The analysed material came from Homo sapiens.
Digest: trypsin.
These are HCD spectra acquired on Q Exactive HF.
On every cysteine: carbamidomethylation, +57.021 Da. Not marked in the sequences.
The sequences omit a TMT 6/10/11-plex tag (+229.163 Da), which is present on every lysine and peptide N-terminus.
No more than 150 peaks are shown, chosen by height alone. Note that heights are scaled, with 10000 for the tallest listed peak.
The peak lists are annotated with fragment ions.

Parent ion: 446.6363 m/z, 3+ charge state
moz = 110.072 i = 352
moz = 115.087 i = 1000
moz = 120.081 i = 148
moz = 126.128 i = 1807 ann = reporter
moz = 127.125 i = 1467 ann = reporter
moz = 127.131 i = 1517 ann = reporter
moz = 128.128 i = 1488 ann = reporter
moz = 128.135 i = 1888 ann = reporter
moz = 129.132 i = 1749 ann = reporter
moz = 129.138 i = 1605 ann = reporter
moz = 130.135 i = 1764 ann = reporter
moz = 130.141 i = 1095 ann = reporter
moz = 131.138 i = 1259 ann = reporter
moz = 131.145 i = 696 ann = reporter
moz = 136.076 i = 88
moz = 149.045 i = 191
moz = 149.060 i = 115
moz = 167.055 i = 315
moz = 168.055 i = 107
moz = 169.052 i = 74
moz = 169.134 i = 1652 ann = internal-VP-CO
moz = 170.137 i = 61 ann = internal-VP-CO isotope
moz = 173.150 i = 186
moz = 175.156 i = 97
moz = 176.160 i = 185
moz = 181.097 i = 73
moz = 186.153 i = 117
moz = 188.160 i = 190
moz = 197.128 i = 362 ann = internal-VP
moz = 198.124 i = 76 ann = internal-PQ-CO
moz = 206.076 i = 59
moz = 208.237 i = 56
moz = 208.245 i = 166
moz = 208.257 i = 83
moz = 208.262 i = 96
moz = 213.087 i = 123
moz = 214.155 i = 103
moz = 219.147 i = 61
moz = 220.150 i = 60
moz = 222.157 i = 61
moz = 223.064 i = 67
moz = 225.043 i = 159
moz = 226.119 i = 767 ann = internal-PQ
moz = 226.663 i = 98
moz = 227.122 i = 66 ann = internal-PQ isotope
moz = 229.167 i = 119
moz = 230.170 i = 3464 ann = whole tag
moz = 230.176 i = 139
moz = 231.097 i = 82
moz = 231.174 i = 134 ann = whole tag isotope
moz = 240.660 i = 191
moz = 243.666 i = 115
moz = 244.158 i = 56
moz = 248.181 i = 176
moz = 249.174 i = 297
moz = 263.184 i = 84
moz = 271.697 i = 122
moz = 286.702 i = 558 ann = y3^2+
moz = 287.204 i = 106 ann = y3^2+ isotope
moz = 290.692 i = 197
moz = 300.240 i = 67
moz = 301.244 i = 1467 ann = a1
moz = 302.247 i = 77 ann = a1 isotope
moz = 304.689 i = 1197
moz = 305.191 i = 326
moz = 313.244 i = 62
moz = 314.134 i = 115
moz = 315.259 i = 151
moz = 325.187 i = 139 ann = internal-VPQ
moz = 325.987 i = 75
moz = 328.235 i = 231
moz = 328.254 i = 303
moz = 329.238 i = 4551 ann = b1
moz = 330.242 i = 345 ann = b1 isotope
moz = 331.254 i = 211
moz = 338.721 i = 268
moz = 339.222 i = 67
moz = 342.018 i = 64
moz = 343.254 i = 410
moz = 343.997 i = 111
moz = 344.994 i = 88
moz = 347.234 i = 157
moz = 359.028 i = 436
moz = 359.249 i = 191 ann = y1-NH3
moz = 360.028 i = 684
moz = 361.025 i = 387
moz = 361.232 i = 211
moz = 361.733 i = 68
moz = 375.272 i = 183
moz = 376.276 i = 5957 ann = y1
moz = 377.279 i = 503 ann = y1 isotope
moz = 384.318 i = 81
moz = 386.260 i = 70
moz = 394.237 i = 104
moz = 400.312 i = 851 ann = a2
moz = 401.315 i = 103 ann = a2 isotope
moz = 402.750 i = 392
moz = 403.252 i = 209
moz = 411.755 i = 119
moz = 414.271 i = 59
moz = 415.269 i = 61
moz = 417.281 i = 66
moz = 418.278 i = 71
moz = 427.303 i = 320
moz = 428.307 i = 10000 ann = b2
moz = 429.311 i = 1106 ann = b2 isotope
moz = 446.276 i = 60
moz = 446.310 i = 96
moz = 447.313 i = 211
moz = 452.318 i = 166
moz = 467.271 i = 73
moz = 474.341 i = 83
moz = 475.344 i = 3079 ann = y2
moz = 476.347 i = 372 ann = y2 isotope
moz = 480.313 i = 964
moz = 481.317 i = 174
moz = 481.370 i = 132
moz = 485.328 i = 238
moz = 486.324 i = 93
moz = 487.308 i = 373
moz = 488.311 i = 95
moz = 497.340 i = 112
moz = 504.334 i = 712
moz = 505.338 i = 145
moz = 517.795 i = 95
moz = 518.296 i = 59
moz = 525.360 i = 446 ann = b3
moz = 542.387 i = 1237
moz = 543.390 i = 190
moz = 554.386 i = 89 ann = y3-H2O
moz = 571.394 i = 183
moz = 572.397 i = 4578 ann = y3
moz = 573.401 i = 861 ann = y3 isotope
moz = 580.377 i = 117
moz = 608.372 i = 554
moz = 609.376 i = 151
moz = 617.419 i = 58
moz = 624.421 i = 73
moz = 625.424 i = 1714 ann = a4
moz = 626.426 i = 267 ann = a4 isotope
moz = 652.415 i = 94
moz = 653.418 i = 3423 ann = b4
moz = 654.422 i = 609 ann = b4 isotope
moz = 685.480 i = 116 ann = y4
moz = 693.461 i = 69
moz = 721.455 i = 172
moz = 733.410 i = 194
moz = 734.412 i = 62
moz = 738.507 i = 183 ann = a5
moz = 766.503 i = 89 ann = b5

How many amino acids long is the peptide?
It has 8 residues.

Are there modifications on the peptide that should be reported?
No, nothing to report.

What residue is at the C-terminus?
Lysine (K).

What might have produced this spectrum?
VVPQIPVK, firm, 99%

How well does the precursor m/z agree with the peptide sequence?
The m/z should be 446.6355 in theory, so the error is +1.7 ppm.

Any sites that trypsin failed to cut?
No missed sites.

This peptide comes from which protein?
N-acetylglucosamine-6-phosphate deacetylase (AMDHD2, Q9Y303), residues 121 to 128.

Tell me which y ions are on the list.
y1, y2, y3 and y4.